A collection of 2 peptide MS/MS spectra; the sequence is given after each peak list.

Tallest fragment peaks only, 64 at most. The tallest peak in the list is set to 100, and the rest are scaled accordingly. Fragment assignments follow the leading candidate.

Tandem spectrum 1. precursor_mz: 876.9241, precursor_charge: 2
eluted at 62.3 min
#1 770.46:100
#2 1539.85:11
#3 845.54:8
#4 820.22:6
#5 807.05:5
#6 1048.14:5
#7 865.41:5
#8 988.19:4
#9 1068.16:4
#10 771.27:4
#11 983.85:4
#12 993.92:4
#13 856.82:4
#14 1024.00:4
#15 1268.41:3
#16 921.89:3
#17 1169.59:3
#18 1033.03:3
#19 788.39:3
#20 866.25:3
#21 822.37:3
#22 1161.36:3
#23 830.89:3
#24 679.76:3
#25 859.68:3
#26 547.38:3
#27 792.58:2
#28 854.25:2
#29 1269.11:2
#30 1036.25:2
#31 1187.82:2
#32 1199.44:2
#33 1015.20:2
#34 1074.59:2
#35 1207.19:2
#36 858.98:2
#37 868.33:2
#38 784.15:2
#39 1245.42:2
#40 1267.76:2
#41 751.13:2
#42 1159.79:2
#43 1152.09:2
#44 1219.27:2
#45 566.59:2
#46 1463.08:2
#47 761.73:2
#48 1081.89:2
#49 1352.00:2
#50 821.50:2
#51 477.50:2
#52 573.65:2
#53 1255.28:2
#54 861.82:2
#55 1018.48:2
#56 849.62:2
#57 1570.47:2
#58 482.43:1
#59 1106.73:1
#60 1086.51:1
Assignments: 566.59 is y4+, 679.76 is y5+, 770.46 is y14++ or b8-NH3+, 792.58 is y6-H2O+, 820.22 is y15++, 1074.59 is b11+, 1159.79 is a12+, 1187.82 is b12+, 1539.85 is y14+
Hits:
- NVPC[+71.0371]GTSGGVMIYIDR (0.90)
Taxon: Homo sapiens | Neutral mass: 1751.834 Da

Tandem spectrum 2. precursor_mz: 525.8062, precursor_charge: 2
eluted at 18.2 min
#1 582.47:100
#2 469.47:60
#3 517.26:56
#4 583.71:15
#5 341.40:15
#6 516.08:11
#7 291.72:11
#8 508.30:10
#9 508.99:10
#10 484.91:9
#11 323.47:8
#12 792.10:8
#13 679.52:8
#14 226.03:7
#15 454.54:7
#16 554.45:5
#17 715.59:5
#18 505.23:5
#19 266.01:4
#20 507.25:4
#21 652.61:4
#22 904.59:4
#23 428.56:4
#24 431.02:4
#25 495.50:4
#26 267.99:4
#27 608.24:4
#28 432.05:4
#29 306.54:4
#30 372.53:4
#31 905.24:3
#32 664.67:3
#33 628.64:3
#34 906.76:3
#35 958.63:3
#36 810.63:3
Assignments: 291.72 is y5++ or b5++, 469.47 is y4+, 517.26 is p-H2O++, 554.45 is a5+, 582.47 is y5+, 904.59 is b8+
Hits:
- RQSPLPPQK (0.85)
Mass error: -0.3 ppm | Cleavages seen: 3 of 8 | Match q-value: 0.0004 | Taxon: Homo sapiens | Neutral mass: 1049.598 Da | Order not shown by the fragments: R1-P4, P6-Q8

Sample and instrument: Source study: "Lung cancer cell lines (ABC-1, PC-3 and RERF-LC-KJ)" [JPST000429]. The sample under study is from Homo sapiens. Sample details: strain: PC-3; material: cells; health: lung adenocarcinoma. The protein sample was treated with trypsin for digestion. MS instrument: LTQ Orbitrap | fragmentation: CID. Fragment tolerance: 0.5 m/z.